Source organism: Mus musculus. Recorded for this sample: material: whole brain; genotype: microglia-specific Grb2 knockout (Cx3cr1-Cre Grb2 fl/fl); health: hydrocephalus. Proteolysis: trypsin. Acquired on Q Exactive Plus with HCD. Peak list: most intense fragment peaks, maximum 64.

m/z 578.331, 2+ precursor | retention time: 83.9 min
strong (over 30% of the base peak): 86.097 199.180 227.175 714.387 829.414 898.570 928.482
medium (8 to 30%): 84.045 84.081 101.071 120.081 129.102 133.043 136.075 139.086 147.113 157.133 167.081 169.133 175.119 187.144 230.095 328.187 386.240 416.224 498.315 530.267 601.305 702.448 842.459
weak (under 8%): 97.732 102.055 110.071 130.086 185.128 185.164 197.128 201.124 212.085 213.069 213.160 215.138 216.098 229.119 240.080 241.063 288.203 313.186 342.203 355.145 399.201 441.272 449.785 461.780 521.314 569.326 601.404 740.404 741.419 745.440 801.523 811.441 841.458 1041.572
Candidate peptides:
1. C(cam)PPVTTVLIR: 98%
Mods: carbamidomethylation on C1
Chemical formula: C51H90N14O14S
Bond coverage: 7 of 9
Source protein: Amyloid-beta A4 precursor protein-binding family A member 1 (Apba1, B2RUJ5)
Location: 747-756
Organism: Mus musculus
Neutral mass: 1154.647 Da
Residues whose order the peaks leave open: T6-L8
Fragment annotation: 175.119: y1+, 288.203: y2+, 601.404: y5+, 702.448: y6+, 801.523: y7+, 898.570: y8+, 449.785: y8++, 498.315: y9++, 355.145: b3+, 441.272: y8-NH3++, 240.080: b2-H2O+, 133.043: a1+, 230.095: a2+, 569.326: prec-H2O++, 86.097: imm. L/I
Another precursor seems to contribute: ILVDLANPSGR, charge 2, m/z 577.83; its peaks: 227.175: b2+, 416.224: y4+, 530.267: y5+, 601.305: y6+, 714.387: y7+, 829.414: y8+, 928.482: y9+, 1041.572: y10+